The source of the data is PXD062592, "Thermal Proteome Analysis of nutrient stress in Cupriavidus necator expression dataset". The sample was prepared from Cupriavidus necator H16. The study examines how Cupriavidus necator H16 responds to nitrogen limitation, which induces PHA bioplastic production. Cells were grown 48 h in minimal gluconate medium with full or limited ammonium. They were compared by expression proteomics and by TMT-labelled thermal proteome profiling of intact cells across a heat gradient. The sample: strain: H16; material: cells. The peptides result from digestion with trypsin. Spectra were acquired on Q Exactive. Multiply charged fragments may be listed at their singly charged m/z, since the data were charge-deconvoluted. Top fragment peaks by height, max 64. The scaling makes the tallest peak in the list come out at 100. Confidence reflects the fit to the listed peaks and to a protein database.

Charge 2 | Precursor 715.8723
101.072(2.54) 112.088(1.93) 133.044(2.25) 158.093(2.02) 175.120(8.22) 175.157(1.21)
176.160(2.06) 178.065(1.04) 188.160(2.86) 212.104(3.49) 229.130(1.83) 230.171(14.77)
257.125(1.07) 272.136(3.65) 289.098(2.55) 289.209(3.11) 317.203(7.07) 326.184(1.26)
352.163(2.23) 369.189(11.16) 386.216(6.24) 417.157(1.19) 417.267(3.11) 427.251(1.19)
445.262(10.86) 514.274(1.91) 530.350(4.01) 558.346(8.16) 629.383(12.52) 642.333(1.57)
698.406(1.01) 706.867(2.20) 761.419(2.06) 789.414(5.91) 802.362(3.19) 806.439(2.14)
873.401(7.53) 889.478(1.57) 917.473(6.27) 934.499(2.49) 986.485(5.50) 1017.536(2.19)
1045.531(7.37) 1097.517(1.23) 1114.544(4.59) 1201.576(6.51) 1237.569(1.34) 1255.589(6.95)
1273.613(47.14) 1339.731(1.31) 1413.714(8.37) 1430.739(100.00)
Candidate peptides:
* (tmt)-SQIAC(cam)QQPNR 0.99
Modifications: a TMT 6/10/11-plex tag on the N-terminus and carbamidomethylation on C5 | Chemical formula: C55[13C]4H100N19[15N]O19S | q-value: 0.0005 | Protein match: OmpA family protein (H16_A0788, Q0KDI6) | Position in protein: 195-204 | Protein's organism: Cupriavidus necator | Observed mass: 1429.730 Da
Identified fragments:
101.072(2.54) [immonium Q] 112.088(1.93) [immonium R-NH3] 133.044(2.25) [immonium C(cam)] 158.093(2.02) [y1-NH3] 175.120(8.22) [y1] 175.157(1.21) [?]
176.160(2.06) [?] 178.065(1.04) [?] 188.160(2.86) [?] 212.104(3.49) [?] 229.130(1.83) [?] 230.171(14.77) [cleaved tag]
257.125(1.07) [?] 272.136(3.65) [y2-NH3] 289.098(2.55) [?] 289.209(3.11) [a1] 317.203(7.07) [b1] 326.184(1.26) [?]
352.163(2.23) [?] 369.189(11.16) [y3-NH3] 386.216(6.24) [y3] 417.157(1.19) [C(cam)QQ internal] 417.267(3.11) [a2] 427.251(1.19) [b2-H2O]
445.262(10.86) [b2] 514.274(1.91) [y4] 530.350(4.01) [a3] 558.346(8.16) [b3] 629.383(12.52) [b4] 642.333(1.57) [y5]
698.406(1.01) [?] 706.867(2.20) [precursor-H2O²⁺] 761.419(2.06) [a5] 789.414(5.91) [b5] 802.362(3.19) [y6] 806.439(2.14) [?]
873.401(7.53) [y7] 889.478(1.57) [a6] 917.473(6.27) [b6] 934.499(2.49) [?] 986.485(5.50) [y8] 1017.536(2.19) [a7]
1045.531(7.37) [b7] 1097.517(1.23) [y9-NH3] 1114.544(4.59) [y9] 1201.576(6.51) [?] 1237.569(1.34) [?] 1255.589(6.95) [?]
1273.613(47.14) [?] 1339.731(1.31) [?] 1413.714(8.37) [?] 1430.739(100.00) [precursor]